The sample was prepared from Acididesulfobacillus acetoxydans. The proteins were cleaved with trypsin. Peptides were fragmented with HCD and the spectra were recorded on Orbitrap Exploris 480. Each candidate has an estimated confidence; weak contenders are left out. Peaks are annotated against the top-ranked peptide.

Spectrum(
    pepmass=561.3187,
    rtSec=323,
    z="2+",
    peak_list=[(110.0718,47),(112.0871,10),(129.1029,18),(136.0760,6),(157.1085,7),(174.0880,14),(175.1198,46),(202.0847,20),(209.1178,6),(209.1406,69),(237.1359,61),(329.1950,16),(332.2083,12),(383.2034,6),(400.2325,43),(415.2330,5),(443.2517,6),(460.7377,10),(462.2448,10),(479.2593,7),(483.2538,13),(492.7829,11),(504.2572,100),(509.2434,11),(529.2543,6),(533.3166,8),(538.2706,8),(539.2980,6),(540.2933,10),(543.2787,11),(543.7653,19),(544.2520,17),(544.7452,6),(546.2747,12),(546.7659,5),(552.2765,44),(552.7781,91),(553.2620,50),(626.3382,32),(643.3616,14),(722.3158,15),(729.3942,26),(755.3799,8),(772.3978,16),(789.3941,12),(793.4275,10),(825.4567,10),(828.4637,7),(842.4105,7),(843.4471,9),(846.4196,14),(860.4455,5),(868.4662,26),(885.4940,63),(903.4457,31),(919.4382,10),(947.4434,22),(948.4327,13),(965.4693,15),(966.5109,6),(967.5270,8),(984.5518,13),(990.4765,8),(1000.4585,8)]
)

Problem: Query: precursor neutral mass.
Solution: That works out to 1120.623 Da: (m/z − 1.00728) × 2.

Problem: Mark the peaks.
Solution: 175.1198: y1 +R | 329.1950: y3 +PG | 643.3616: y6 +SAR | 772.3978: y7 +E | 885.4940: y8 +L | 443.2517: y8^2 | 984.5518: y9 +V | 492.7829: y9^2 | 237.1359: b2 +HV | 479.2593: b4 +LE | 793.4275: b7 +SAR | 157.1085: y1-H2O | 539.2980: y5-NH3 | 626.3382: y6-NH3 | 755.3799: y7-NH3 | 868.4662: y8-NH3 | 967.5270: y9-NH3 | 332.2083: b3-H2O | 209.1406: a2 | 110.0718: imm H | 112.0871: imm R-NH3

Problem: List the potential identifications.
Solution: HVLESARPGR
Assignment confidence: 0.99